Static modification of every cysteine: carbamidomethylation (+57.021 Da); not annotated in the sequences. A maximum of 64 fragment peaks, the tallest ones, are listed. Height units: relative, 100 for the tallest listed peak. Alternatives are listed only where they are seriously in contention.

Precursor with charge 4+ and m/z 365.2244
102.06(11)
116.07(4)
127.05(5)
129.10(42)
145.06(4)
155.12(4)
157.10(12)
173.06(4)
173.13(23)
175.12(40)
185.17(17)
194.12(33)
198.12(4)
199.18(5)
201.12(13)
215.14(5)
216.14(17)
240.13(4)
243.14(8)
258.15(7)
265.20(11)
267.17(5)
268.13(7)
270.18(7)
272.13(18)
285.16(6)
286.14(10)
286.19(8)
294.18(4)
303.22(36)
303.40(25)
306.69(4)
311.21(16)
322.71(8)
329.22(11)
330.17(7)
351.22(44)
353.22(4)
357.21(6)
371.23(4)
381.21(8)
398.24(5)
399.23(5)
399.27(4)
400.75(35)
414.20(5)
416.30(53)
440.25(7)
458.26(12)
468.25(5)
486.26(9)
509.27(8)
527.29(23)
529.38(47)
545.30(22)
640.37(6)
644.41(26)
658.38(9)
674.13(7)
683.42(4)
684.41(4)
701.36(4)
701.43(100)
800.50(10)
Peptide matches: {"SKLESLVGDLIKR": "99%"}
PTMs: none
Elemental formula: C64H116N18O20
Monoisotopic mass: 1456.8613 Da
Precursor error: +4.9 ppm
Bond coverage: 11 of 12
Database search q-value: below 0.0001
From protein: Heat shock 70 kDa protein cognate 5 (Hsc70-5, P29845)
Location: 349-361
Taxon: Drosophila melanogaster
Annotated peaks:
* 102.06 = immonium E
* 129.10 = internal-VG-CO
* 145.06 = internal-GD-CO
* 157.10 = internal-VG
* 173.06 = internal-GD
* 173.13 = internal-SL-CO
* 175.12 = y1
* 198.12 = b2-H2O
* 201.12 = internal-SL
* 215.14 = internal-LE-CO
* 216.14 = b2
* 243.14 = internal-LE
* 265.20 = y4(2+)
* 270.18 = internal-LVG
* 272.13 = internal-VGD
* 286.14 = internal-GDL
* 286.19 = y2-NH3
* 303.22 = y2
* 311.21 = b3-H2O
* 322.71 = y5(2+)
* 329.22 = b3
* 330.17 = internal-LES
* 351.22 = y6(2+)
* 353.22 = internal-KLE-H2O
* 357.21 = internal-SLVG
* 371.23 = internal-KLE
* 399.23 = b8-NH3(2+)
* 399.27 = y3-NH3
* 400.75 = y7(2+)
* 416.30 = y3
* 440.25 = b4-H2O
* 458.26 = b4
* 527.29 = b5-H2O
* 529.38 = y4
* 545.30 = b5
* 640.37 = b6-H2O
* 644.41 = y5
* 658.38 = b6
* 683.42 = y6-H2O
* 684.41 = y6-NH3
* 701.43 = y6
* 800.50 = y7

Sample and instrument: This sample is of Drosophila melanogaster origin. The digestion used trypsin. Precursors were fragmented using HCD.